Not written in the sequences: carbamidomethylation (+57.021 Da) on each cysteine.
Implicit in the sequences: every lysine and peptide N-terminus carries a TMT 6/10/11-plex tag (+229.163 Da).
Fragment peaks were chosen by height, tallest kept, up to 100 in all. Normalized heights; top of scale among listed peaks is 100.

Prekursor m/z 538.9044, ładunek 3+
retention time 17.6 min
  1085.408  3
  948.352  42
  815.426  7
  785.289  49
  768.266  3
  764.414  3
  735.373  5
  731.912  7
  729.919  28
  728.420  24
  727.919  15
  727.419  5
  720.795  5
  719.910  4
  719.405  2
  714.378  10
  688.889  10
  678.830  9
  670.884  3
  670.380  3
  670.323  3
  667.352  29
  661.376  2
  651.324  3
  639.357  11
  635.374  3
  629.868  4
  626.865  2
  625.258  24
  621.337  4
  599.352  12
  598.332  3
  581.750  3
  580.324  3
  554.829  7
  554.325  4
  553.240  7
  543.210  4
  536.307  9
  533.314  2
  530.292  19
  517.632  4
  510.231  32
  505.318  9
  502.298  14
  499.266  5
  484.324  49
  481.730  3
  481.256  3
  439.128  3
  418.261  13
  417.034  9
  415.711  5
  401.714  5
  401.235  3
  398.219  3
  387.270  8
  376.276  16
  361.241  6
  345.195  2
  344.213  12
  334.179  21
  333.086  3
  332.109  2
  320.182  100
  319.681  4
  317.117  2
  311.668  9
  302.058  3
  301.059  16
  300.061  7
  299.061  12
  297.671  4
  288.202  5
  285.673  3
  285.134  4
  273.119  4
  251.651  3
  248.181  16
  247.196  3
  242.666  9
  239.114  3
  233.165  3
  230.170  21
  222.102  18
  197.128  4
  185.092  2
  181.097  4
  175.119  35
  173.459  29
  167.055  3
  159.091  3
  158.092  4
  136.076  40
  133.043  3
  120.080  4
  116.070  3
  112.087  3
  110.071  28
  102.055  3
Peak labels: Imm-H at 110.071 | Imm-R-NH3 at 112.087 | Imm-C(cam) at 133.043 | Imm-Y at 136.076 | y1-NH3 at 158.092 | Imm-W at 159.091 | y1 at 175.119 | whole tag at 230.170 | y2-NH3 at 273.119 | internal CDG at 333.086 | b3++ at 334.179 | b1 at 344.213 | b4++ at 415.711 | internal YCD at 439.128 | a2 at 502.298 | y4 at 510.231 | b2 at 530.292 | y8++ at 543.210 | b6++ at 553.240 | b7++ at 581.750 | y5 at 625.258 | a3 at 639.357 | b3 at 667.352 | b9++ at 720.795 | y6-NH3 at 768.266 | y6 at 785.289 | y7 at 948.352 | y8 at 1085.408
Best candidate: NWHYCDGYDR
Assignment confidence: 0.99
PTMs: only the fixed ones
Molecular formula: C68[13C]4H96N19[15N]O21S
Precursor mass error: +1.8 ppm
Share of listed intensity explained: 41%
Cleavages seen: 8 of 9
Protein: MORN repeat-containing protein 5 (MORN5, Q5VZ52)
Position in protein: 80-89
Taxon: Homo sapiens
Measured neutral mass: 1613.691 Da
Residues whose order the peaks leave open: Y8-D9

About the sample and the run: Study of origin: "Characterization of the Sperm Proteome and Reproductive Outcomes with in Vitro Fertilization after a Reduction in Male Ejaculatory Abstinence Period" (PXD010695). Sample: Homo sapiens. The sample: material: sperm from semen; clinical group: normal. Protease: trypsin. The fragmentation method was HCD, and the measurements were made on Orbitrap Fusion.